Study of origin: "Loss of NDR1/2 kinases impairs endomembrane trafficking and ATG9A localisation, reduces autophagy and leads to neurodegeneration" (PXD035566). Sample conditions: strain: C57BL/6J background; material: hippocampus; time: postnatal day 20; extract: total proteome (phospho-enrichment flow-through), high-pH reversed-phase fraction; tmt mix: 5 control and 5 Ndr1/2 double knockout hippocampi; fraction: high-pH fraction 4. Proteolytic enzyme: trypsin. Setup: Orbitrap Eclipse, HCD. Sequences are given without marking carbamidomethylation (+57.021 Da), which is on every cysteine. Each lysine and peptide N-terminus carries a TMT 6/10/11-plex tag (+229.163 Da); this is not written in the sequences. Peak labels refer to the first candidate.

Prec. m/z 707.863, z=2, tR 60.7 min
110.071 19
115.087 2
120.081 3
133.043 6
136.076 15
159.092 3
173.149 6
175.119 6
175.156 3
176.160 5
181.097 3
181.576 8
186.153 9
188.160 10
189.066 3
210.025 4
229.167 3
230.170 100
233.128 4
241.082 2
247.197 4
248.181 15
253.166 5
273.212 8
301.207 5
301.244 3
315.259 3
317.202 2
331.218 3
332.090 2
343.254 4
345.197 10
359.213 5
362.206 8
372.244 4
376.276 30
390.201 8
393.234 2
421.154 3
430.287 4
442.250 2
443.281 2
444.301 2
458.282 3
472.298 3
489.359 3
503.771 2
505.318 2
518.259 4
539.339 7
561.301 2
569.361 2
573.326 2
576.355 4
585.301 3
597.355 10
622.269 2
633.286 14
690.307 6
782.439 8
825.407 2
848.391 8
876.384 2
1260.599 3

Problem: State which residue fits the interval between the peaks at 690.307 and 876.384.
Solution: Between the peaks lies a gap of 186.077, matching tryptophan (W), for which the residue mass is 186.079.

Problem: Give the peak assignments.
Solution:
- y1 +K, 376.276
- y2 +Y, 539.339
- y4 +GW, 782.439
- b1 +C, 390.201
- b2 +Q, 518.259
- b3 +D, 633.286
- b4 +G, 690.307
- b5 +W, 876.384
- a1, 362.206
- a5, 848.391
- C(cam) immonium, 133.043
- Y immonium, 136.076
- W immonium, 159.092
- cleaved tag, 230.170

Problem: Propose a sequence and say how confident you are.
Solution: {"CQDGWYK": "confident, 98%"}

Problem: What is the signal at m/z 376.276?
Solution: m/z 376.276: y1, the last residue (K), charge 1+.

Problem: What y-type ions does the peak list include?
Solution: y1, y2 and y4.

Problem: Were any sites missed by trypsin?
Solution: No missed cleavages.

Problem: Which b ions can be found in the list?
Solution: b1, b2, b3, b4 and b5.